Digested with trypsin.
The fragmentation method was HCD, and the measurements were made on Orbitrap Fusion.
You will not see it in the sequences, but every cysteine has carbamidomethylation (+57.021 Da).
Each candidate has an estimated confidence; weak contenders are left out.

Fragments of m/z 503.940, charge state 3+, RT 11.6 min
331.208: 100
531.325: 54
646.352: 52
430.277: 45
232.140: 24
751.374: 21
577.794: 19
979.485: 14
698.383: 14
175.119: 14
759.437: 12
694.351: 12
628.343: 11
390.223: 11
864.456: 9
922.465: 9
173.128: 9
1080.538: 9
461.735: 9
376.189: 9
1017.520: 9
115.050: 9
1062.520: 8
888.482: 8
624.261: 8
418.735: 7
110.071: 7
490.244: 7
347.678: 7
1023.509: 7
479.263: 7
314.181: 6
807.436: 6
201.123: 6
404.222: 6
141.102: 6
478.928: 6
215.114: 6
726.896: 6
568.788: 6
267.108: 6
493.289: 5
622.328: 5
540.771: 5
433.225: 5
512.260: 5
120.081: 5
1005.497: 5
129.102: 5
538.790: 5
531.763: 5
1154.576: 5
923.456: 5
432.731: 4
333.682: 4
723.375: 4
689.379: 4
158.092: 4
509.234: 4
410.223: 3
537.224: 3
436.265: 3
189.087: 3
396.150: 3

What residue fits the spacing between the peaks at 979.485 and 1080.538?
The difference is 101.053, which corresponds to threonine (T), residue mass 101.048.

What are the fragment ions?
175.12 is y1 | 232.14 is y2 | 331.21 is y3 | 430.28 is y4 | 531.33 is y5 | 646.35 is y6 | 759.44 is y7 | 888.48 is y8 | 1017.52 is y9 | 1154.58 is y10 | 577.79 is y10²⁺ | 493.29 is b3 | 622.33 is b4 | 751.37 is b5 | 376.19 is b5²⁺ | 864.46 is b6 | 432.73 is b6²⁺ | 979.49 is b7 | 490.24 is b7²⁺ | 1080.54 is b8 | 540.77 is b8²⁺ | 158.09 is y1-NH3 | 215.11 is y2-NH3 | 314.18 is y3-NH3 | 628.34 is y6-H2O | 568.79 is y10-H2O²⁺ | 1062.52 is b8-H2O | 531.76 is b8-H2O²⁺ | 723.38 is a5 | 173.13 is internal TV-CO | 201.12 is internal TV | 267.11 is internal HE | 396.15 is internal HEE | 509.23 is internal IHEE | 110.07 is imm. H

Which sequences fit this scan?
K(gg)IHEELDTVVGR, probability 0.99

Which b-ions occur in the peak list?
b3, b4, b5, b6, b7 and b8.